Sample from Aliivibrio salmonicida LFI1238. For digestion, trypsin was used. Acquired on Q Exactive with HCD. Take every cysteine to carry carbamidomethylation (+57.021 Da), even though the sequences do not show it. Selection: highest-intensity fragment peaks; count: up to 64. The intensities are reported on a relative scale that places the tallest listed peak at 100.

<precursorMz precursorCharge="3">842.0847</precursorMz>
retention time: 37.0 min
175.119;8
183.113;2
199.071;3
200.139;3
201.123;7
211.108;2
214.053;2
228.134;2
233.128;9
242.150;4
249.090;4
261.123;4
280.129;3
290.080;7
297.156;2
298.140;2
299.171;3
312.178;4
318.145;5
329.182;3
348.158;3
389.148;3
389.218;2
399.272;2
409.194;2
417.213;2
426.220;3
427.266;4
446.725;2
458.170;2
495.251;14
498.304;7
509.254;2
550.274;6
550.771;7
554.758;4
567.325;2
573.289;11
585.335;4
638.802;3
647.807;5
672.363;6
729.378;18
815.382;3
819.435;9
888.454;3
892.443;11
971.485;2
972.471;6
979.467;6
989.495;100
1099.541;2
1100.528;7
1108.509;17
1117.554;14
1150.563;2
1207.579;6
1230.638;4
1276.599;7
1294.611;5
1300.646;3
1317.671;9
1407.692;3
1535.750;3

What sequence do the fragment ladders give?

From precursor m/z 842.0847 and charge 3+, the neutral mass comes to 2523.232 Da.

y ions in order from the C-terminus, measured from water plus a proton (19.018):
y1 175.119: +156.101 = R
y2 312.178: +137.059 = H
y3 426.220: +114.042 = N
y4 573.289: +147.069 = F
y ion 729.378: +156.089 = a mass that would fit R, or G + V
y ion 892.443: +163.065 = Y
y ion 989.495: +97.052 = P
y ion 1117.554: +128.059 = Q
y ion 1230.638: +113.084 = L/I
y ion 1317.671: +87.033 = S
Gap between the last y ion and the whole peptide (MH+): 1206.57 = a stretch of undetermined residues

The b series is read from the N-terminus and starts from a proton (1.007):
b2 200.139: +199.132 = a mass that would fit A + K
b4 427.266: +227.127 = a mass that would fit A + R, or L/I + N, or Q + V
b5 498.304: +71.038 = A
b6 585.335: +87.031 = S
b7 672.363: +87.028 = S
b8 819.435: +147.072 = F
b9 979.467: +160.032 = C(+57.02)
b10 1108.509: +129.042 = E
b11 1207.579: +99.070 = V
b12 1294.611: +87.032 = S
b13 1407.692: +113.081 = L/I
b14 1535.750: +128.058 = Q

That gives <gap 199.132><gap 227.127>ASSFCEVSLQPY<gap 156.089>FNHR; these steps do not settle the rest. L stands for leucine or isoleucine, which have the same mass.

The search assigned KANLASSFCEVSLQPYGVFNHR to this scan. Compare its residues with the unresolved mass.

KA weighs 199.132, for the gap of 199.132.
NL weighs 227.127, for the gap of 227.127.
GV weighs 156.090, for the gap of 156.089.
Its calculated mass is 2523.233 Da, and the precursor gives 2523.232.

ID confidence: very strong
Identified fragments:
  989.495 y8
  729.378 y6
  1108.509 b10
  495.251 y8²⁺
  1117.554 y9
  892.443 y7
  573.289 y4
  233.128 internal PY-CO
  819.435 b8
  1317.671 y11
  175.119 y1
  1100.528 y9-NH3
  1276.599 b12-H2O
  201.123 internal SL
  550.771 y9-NH3²⁺
  498.304 b5
  290.080 internal CE
  672.363 b7
  972.471 y8-NH3
  1207.579 b11
  979.467 b9
  1294.611 b12
  318.145 internal PYG
  647.807 b12²⁺
  312.178 y2
  585.335 b6
  1230.638 y10
  261.123 internal PY
  242.150 internal LQ
  427.266 b4
  554.758 b10²⁺
  1407.692 b13
  299.171 internal ANL
  426.220 y3
  389.148 internal CEV
  1535.750 b14
  1300.646 y11-NH3
  329.182 internal SLQ
  200.139 b2
  638.802 b12-H2O²⁺
  417.213 internal PYGV
  228.134 internal NL
  297.156 b3-NH3
  183.113 b2-NH3
  446.725 y7²⁺
  409.194 y3-NH3
  399.272 a4
  567.325 b6-H2O